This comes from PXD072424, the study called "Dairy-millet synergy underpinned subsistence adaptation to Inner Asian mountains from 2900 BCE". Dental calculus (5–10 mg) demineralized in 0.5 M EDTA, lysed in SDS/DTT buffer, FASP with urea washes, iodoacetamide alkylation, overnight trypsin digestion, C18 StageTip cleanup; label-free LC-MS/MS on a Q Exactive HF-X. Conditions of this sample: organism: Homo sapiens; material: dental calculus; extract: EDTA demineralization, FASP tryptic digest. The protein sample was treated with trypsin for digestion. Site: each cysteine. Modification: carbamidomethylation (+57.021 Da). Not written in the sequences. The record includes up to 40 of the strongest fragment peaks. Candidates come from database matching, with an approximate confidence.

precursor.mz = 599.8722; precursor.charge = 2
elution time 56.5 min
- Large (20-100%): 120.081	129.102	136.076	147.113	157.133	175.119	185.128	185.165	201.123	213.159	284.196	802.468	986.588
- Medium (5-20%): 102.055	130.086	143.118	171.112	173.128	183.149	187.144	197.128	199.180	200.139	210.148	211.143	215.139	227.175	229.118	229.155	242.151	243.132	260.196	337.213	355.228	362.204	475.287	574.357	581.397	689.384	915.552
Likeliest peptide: VLAILDVLQSK - 0.99
Formula: C55H99N13O16 | Mass error: -2.9 ppm | Backbone bonds with an ion: 8 of 10 | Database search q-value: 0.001
Assigned peaks:
- y1-H2O, 129.102
- y1-NH3, 130.086
- y1, 147.113
- a2, 185.165
- b2, 213.159
- b3, 284.196
- y3, 362.204
- y4, 475.287
- y5, 574.357
- y6, 689.384
- y7, 802.468
- y8, 915.552
- y9, 986.588